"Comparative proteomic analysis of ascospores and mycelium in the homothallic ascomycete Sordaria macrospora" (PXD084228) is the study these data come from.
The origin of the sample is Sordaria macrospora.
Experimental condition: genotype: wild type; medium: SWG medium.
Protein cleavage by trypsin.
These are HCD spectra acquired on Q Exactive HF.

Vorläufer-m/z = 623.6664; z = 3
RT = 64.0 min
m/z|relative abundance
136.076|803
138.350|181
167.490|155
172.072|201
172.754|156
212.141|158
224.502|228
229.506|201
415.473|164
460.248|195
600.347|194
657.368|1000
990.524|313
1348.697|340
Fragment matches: y(5) (600.35), y(6) (657.37), y(9) (990.52), b(2) (172.07), b(14)-H2O (1348.70), imm. Y (136.08)
Call: GNAEPPSLLGYLGPQISR [0.60]
Observed mass: 1867.977 Da